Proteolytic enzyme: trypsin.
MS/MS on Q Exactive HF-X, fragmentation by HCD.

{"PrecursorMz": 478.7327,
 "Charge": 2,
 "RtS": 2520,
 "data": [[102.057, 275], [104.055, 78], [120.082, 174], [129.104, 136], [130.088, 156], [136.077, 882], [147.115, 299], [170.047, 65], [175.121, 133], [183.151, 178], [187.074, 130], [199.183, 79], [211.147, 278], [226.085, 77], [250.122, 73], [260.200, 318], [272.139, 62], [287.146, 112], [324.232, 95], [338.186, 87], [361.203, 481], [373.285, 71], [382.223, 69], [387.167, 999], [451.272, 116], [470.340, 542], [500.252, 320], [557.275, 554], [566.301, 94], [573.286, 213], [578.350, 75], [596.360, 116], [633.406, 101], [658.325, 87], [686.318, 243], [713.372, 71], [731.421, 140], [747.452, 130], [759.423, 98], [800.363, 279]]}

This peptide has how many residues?
Number of residues: 7.

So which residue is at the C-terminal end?
That is arginine (R).

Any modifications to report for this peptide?
Negative.

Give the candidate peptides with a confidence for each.
#1 ENFDLYR [99%]

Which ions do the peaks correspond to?
175.121 [y1] | 338.186 [y2] | 451.272 [y3] | 566.301 [y4] | 713.372 [y5] | 226.085 [b2-H2O] | 102.057 [a1] | 120.082 [imm. F] | 136.077 [imm. Y]
Likely also present: RDDLGENYPIIK [z=3] - 147.115 [y1] | 260.200 [y2] | 272.139 [b2] | 373.285 [y3] | 387.167 [b3] | 470.340 [y4] | 500.252 [b4] | 557.275 [b5] | 633.406 [y5] | 686.318 [b6] | 747.452 [y6] | 800.363 [b7]